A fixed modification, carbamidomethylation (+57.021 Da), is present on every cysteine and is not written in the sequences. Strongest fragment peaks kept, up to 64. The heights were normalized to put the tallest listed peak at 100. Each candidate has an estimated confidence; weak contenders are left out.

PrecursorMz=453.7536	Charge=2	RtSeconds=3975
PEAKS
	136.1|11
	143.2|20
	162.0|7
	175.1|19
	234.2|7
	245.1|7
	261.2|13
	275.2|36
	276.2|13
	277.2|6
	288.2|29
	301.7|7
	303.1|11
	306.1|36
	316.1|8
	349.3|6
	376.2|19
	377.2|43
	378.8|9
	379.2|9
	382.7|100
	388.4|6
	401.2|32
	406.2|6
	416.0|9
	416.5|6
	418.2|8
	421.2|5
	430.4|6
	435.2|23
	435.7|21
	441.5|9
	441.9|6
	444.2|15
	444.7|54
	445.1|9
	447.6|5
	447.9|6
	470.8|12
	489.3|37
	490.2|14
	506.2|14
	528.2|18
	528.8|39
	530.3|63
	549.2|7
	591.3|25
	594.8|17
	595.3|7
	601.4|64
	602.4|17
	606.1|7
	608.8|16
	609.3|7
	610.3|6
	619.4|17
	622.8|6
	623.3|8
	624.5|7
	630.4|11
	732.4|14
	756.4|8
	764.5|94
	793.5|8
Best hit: AAYAELLR, probability 0.99
Modified residues: none
Calculated mass: 905.4971 Da
Intensity explained: 56%
Protein match: Suppressor of forked domain-containing protein (AB1Y20_002334, A0AB34JAS5)
Location: 24-31
Species: Prymnesium parvum
Stretches of unproven order: none
Annotation: 382.7 -> y_6²⁺, 764.5 -> y_6, 601.4 -> y_5, 530.3 -> y_4, 444.7 -> p-H2O²⁺, 377.2 -> b_4, 306.1 -> b_3, 401.2 -> y_3, 288.2 -> y_2, 591.3 -> a_6, 143.2 -> b_2, 175.1 -> y_1, 602.4 -> y_5 13C, 619.4 -> b_6, 732.4 -> b_7, 506.2 -> b_5, 136.1 -> Y immonium, 418.2 -> y_7²⁺, 349.3 -> a_4

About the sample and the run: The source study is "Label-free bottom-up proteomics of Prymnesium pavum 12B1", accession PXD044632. The material is from Prymnesium parvum. Experimental condition: strain: 12B1; material: lyophilized cell pellet; extract: tryptic peptides (urea/SDS lysate). The proteins were cleaved with trypsin. Acquired on Orbitrap Fusion with CID. Fragment masses are of low resolution, good to about 0.5 m/z.